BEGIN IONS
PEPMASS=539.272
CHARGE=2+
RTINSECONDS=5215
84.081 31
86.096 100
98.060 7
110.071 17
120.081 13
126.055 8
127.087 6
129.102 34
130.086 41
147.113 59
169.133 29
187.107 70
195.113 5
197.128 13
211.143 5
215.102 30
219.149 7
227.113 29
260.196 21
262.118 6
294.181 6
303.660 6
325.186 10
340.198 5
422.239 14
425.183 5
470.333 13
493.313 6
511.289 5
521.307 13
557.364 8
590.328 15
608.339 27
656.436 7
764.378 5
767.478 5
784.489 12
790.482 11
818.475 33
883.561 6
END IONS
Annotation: {"227.113": "y2", "340.198": "y3", "764.378": "y6", "215.102": "b2", "187.107": "a2", "425.183": "int FNY", "86.096": "immonium L/I", "110.071": "immonium H", "120.081": "immonium F"}
Peptide candidates:
  DVVFNYLHA (0.65)
Observed mass: 1076.529 Da

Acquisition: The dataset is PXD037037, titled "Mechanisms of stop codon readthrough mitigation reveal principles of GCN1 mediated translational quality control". The study covers Caenorhabditis elegans and Homo sapiens. Digest: trypsin. Tandem mass spectra were obtained on Q Exactive HF by means of HCD fragmentation.